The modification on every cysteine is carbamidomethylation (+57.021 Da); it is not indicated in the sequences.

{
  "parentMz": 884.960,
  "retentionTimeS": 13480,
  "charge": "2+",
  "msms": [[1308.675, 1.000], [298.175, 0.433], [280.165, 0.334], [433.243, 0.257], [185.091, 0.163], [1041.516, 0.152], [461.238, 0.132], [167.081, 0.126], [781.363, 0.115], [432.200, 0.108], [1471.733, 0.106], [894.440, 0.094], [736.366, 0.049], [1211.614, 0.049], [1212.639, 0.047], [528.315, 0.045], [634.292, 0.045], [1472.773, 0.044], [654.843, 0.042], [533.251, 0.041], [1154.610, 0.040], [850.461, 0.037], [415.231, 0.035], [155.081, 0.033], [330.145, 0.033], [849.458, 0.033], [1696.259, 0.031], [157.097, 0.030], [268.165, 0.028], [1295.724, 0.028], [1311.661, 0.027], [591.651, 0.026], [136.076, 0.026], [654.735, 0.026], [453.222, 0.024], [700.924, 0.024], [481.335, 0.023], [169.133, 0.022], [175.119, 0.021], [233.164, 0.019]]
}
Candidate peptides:
#1 PSLYPGLFLFTTPCR | confident
Chemical formula: C84H125N19O21S
Monoisotopic mass: 1767.9018 Da
Share of listed intensity explained: 89%
Bonds covered: 12 of 14
Protein: DNA-directed RNA polymerase I subunit RPA2 (POLR1B, Q9H9Y6)
Residues: 604-618
Species: Homo sapiens
Precursor neutral mass: 1767.905 Da
Residues the ladder does not order: P1-S2, P13-C14
Marked peaks:
y11: 1308.675
b3: 298.175
b3-H2O: 280.165
a4: 433.243
b2: 185.091
y8: 1041.516
b4: 461.238
b2-H2O: 167.081
y6: 781.363
y3: 432.200
y12: 1471.733
y7: 894.440
y12^2+: 736.366
y10: 1211.614
internal PGLFL: 528.315
y5: 634.292
y11^2+: 654.843
y4: 533.251
y9: 1154.610
internal PGLF: 415.231
internal PG: 155.081
a2: 157.097
internal PGL: 268.165
immonium Y: 136.076
y1: 175.119

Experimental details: The origin of the sample is Homo sapiens. Sample conditions: strain: K562; treatment: none (nuclear proteome); extract: nuclear extract, FASP digest; method: label-free, SAX fractionation; fraction: SAX pH 6. Cleaved with trypsin. How were the ions fragmented? By HCD.